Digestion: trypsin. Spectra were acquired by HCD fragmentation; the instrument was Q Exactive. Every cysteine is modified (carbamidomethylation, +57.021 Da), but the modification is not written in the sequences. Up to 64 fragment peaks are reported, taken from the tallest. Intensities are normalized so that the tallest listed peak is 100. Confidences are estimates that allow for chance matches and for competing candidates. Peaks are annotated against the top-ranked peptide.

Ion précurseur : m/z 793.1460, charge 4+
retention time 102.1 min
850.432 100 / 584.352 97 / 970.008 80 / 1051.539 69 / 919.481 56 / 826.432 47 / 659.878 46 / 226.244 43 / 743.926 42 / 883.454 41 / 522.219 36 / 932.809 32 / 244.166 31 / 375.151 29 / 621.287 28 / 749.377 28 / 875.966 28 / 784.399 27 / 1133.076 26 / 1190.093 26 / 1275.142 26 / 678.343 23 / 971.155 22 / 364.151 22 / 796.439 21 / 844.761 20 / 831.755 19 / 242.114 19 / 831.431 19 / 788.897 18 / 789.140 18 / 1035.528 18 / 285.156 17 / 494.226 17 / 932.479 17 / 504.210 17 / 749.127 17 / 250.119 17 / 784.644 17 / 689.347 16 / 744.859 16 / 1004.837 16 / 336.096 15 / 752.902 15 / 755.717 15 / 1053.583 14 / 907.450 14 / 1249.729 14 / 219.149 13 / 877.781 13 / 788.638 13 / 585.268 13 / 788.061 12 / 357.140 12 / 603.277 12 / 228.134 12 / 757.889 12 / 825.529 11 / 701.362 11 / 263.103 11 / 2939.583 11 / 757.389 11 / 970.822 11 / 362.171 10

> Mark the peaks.
y22^3 850.432; y5 584.352; y17^2 970.008; y18^2 1051.539; y16^2 919.481; y14^2 826.432; y23^3 883.454; b5 522.219; y24^3 isotope 932.809; b4 375.151; b6 621.287; y15^2 875.966; y19^2 1133.076; y20^2 1190.093; y22^2 1275.142; y25^3 isotope 971.155; internal TDF 364.151; y7 796.439; b3-H2O 242.114; y21^3 831.431; parent-NH3^4 788.897; internal GLN 285.156; a5 494.226; y24^3 932.479; b5-H2O 504.210; y13^2 752.902; y19^3 755.717; parent-H2O^4 788.638; b4-H2O 357.140; b6-H2O 603.277; internal LN 228.134; y18^3 701.362; internal DF 263.103; y25^3 970.822; internal DFV 362.171

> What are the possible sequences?
ASTDFVGLNYYTSVFSNHLEKPDPSKPR (near certain, 99%)

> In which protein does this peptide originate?
Beta-glucosidase 23 (BGLU23, Q9SR37), residues 336 to 363; number of other genes with the same peptide: 2.